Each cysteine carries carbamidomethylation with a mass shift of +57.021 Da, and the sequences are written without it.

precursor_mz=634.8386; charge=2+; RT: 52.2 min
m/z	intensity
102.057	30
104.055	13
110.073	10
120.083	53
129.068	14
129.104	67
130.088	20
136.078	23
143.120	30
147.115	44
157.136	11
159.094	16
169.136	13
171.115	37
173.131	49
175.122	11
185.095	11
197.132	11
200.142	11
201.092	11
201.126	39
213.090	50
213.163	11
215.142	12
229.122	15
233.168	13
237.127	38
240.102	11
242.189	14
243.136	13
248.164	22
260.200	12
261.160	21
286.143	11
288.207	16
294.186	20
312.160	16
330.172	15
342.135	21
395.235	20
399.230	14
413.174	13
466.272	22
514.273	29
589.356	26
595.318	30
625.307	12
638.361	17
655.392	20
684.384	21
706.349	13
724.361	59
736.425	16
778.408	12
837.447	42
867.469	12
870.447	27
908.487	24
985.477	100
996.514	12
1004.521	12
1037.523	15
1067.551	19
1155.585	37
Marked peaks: 147.115 -> y1 +K, 294.186 -> y2 +F, 514.273 -> y4 +GY, 684.384 -> y6 +GI, 870.447 -> y8 +GE, 985.477 -> y9 +N(+0.98), 1155.585 -> y11 +GI, 171.115 -> b2 +IG, 399.230 -> b4 +IN(+0.98), 129.104 -> y1-18, 130.088 -> y1-17, 143.120 -> a2, 286.143 -> int GIN(+0.98), 102.057 -> imm E, 120.083 -> imm F, 136.078 -> imm Y
Putative peptide: IGIN(+0.98)GEGIGYFK
Reliability: 98%
Molecular formula: C59H89N13O18
Calculated mass: 1267.6449 Da
Share of listed intensity explained: 38%
Bond coverage: 8 of 11
Measured neutral mass: 1267.663 Da

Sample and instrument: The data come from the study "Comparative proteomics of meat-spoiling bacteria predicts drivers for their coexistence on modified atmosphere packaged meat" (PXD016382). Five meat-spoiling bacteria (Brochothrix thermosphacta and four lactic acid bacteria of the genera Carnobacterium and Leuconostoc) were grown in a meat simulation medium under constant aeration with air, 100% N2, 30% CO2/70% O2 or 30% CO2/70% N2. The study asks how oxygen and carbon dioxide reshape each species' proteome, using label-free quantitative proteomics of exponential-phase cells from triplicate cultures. Experimental condition: material: bacterial cells; medium: meat simulation medium; time: exponential growth phase. Enzyme used for proteolysis: trypsin. Mass spectrometer: Q Exactive HF-X. Fragmentation method: HCD.